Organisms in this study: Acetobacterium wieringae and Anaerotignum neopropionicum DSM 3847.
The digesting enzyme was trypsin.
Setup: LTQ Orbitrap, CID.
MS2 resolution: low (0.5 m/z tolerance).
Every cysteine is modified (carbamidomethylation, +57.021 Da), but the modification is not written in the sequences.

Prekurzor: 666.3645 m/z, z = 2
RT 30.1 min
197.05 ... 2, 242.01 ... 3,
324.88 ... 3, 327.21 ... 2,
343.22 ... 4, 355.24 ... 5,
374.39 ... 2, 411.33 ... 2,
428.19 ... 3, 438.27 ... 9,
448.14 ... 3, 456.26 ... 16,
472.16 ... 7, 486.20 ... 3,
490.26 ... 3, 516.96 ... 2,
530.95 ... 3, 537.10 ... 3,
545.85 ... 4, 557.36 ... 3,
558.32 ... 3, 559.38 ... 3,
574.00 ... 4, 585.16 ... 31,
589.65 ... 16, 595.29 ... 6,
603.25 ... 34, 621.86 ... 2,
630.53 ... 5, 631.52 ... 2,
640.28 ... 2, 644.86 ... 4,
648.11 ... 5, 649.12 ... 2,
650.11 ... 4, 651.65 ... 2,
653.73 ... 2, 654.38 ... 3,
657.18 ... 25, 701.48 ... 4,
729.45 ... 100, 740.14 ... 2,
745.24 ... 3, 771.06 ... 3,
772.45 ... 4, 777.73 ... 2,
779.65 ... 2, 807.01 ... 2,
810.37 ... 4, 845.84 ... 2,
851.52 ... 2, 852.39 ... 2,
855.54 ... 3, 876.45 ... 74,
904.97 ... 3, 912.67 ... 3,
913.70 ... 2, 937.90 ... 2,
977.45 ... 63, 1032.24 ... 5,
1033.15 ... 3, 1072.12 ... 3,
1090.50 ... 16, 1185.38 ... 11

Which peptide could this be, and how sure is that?
  AAVITFPEENIK, probability 99%

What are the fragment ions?
327.21 (a4), 355.24 (b4), 428.19 (a5), 438.27 (b5-H2O), 456.26 (b5), 486.20 (y4-NH3), 545.85 (y9^2), 595.29 (y10^2), 603.25 (b6), 657.18 (parent-H2O^2), 729.45 (y6), 876.45 (y7), 977.45 (y8), 1090.50 (y9)